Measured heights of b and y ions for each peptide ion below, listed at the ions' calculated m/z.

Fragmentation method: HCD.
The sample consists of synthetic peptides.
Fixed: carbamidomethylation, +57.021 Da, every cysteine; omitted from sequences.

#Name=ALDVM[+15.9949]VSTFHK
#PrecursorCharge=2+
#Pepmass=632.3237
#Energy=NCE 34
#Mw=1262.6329
    147.113 39 = y1
    185.128 53 = b2
    284.172 47 = y2
    300.155 100 = b3
    399.224 10 = b4
    431.240 20 = y3
    433.215 14 = y7++
    482.750 12 = y8++
    532.288 19 = y4
    540.263 9 = y9++
    546.259 8 = b5
    596.805 4 = y10++
    619.320 65 = y5
    645.328 3 = b6
    718.388 57 = y6
    865.424 60 = y7
    964.492 19 = y8
    1079.519 47 = y9
    1117.535 2 = b10

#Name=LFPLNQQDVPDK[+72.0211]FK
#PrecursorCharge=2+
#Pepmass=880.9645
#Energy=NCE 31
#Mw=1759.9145
    147.113 17 = y1
    261.160 21 = b2
    294.181 17 = y2
    358.213 13 = b3
    494.297 20 = y3
    585.340 2 = b5
    588.798 4 = y9++
    609.324 4 = y4
    645.820 7 = y10++
    706.377 100 = y5
    713.398 2 = b6
    734.378 2 = b12++
    750.888 64 = y12++
    805.445 22 = y6
    824.422 10 = y13++
    841.457 3 = b7
    920.472 24 = y7
    1048.531 16 = y8
    1055.552 1 = b9
    1176.589 10 = y9
    1290.632 23 = y10
    1403.717 4 = y11
    1500.769 7 = y12

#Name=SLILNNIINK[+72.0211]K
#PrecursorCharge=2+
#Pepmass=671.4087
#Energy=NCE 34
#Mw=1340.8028
    147.113 72 = y1
    201.123 100 = b2
    314.207 49 = b3
    347.229 24 = y2
    427.292 13 = b4
    461.272 37 = y3
    574.356 44 = y4
    655.377 53 = b6
    687.440 10 = y5

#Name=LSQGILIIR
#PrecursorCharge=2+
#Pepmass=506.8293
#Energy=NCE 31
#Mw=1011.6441
    175.119 58 = y1
    201.123 44 = b2
    257.689 1 = y4++
    288.203 31 = y2
    386.203 14 = b4
    401.287 43 = y3
    514.371 65 = y4
    627.455 20 = y5
    684.477 100 = y6
    812.535 43 = y7
    899.567 41 = y8

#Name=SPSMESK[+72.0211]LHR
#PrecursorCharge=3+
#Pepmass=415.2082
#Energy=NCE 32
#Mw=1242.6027
    156.593 9 = y2++
    175.119 70 = y1
    185.092 74 = b2
    213.135 6 = y3++
    312.178 72 = y2
    356.709 28 = y5++
    421.230 45 = y6++
    425.262 53 = y3
    486.750 46 = y7++
    530.266 100 = y8++
    532.207 8 = b5
    535.253 13 = b9++
    578.793 20 = y9++
    619.239 3 = b6
    625.378 13 = y4
    712.410 56 = y5
    819.355 1 = b7
    841.453 58 = y6
    972.493 5 = y7
    1059.525 3 = y8
    1069.498 1 = b9

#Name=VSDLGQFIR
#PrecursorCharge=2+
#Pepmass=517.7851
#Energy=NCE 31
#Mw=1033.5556
    175.119 37 = y1
    187.108 40 = b2
    288.203 9 = y2
    302.135 49 = b3
    415.219 2 = b4
    435.271 15 = y3
    472.240 3 = b5
    563.330 18 = y4
    620.352 100 = y5
    733.436 45 = y6
    747.367 1 = b7
    848.462 54 = y7
    935.495 63 = y8

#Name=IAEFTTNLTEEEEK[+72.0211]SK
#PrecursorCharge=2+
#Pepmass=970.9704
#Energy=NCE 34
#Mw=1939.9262
    147.113 10 = y1
    185.128 98 = b2
    234.145 27 = y2
    314.171 77 = b3
    434.261 58 = y3
    461.239 9 = b4
    563.304 36 = y4
    663.335 3 = b6
    692.346 33 = y5
    777.378 5 = b7
    821.389 41 = y6
    890.462 5 = b8
    950.431 40 = y7
    1051.479 100 = y8
    1164.563 49 = y9
    1278.606 49 = y10
    1379.654 49 = y11
    1480.701 43 = y12
    1627.770 13 = y13

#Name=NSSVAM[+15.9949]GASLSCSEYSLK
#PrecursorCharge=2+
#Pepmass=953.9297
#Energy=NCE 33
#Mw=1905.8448
    147.113 40 = y1
    202.082 100 = b2
    260.197 7 = y2
    289.114 43 = b3
    347.229 52 = y3
    388.183 19 = b4
    459.220 16 = b5
    510.292 50 = y4
    639.335 23 = y5
    726.367 39 = y6
    1301.604 43 = y12

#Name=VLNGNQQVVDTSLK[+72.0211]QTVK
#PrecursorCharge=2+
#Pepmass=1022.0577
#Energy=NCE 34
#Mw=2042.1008
    147.113 15 = y1
    213.160 28 = b2
    327.203 15 = b3
    347.229 21 = y3
    384.224 8 = b4
    475.287 23 = y4
    498.267 7 = b5
    626.326 10 = b6
    675.404 43 = y5
    754.384 10 = b7
    788.488 15 = y6
    853.453 8 = b8
    875.520 21 = y7
    976.567 40 = y8
    1091.594 79 = y9
    1190.663 100 = y10
    1289.731 62 = y11
    1417.790 17 = y12

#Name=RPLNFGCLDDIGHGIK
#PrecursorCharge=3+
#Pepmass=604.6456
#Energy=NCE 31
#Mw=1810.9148
    147.113 46 = y1
    159.113 4 = y3++
    227.642 2 = y4++
    241.148 2 = b4++
    254.161 9 = b2
    256.153 2 = y5++
    260.197 46 = y2
    312.695 7 = y6++
    317.218 28 = y3
    343.193 35 = b6++
    367.245 16 = b3
    370.208 3 = y7++
    423.208 17 = b7++
    427.722 7 = y8++
    454.277 20 = y4
    481.288 72 = b4
    484.264 13 = y9++
    511.299 68 = y5
    564.279 15 = y10++
    594.777 3 = b10++
    624.383 22 = y6
    628.357 38 = b5
    651.319 2 = b11++
    666.324 5 = y12++
    685.378 100 = b6
    723.346 2 = y13++
    739.410 48 = y7
    748.359 4 = b13++
    776.870 7 = b14++
    845.409 65 = b7
    854.437 90 = y8
    958.493 3 = b8
    967.521 47 = y9
    1073.520 6 = b9
    1127.551 7 = y10
    1184.573 10 = y11
    1188.547 12 = b10
    1301.631 4 = b11
    1358.652 1 = b12

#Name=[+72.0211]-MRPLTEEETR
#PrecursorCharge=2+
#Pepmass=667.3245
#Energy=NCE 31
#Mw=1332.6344
    175.119 34 = y1
    204.069 4 = b1
    276.167 100 = y2
    336.181 1 = b5++
    360.170 39 = b2
    405.209 17 = y3
    465.223 1 = b7++
    487.743 5 = y8++
    534.252 6 = y4
    663.294 6 = y5
    671.354 4 = b5
    764.342 26 = y6
    800.397 13 = b6
    929.440 20 = b7
    974.479 51 = y8
    1058.482 47 = b8
    1159.530 7 = b9

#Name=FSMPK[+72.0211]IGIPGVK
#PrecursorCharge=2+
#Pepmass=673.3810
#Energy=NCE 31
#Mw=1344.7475
    147.113 30 = y1
    235.108 39 = b2
    246.181 5 = y2
    303.203 4 = y3
    400.255 76 = y4
    463.201 2 = b4
    490.811 100 = y9++
    513.340 8 = y5
    556.331 6 = y10++
    570.361 34 = y6
    683.445 30 = y7
    883.561 17 = y8
    946.507 1 = b8
    980.614 45 = y9
    1111.654 1 = y10
    1198.686 1 = y11

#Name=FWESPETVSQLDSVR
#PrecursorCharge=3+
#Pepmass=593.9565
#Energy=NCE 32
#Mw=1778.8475
    175.119 76 = y1
    274.187 5 = y2
    295.169 4 = y5++
    334.155 40 = b2
    361.219 39 = y3
    463.198 8 = b3
    476.246 59 = y4
    502.772 18 = y9++
    550.230 18 = b4
    589.330 46 = y5
    615.820 11 = y11++
    647.282 5 = b5
    659.336 4 = y12++
    717.389 17 = y6
    776.325 7 = b6
    804.421 100 = y7
    877.373 2 = b7
    976.441 2 = b8
    1004.537 15 = y9
    1133.580 3 = y10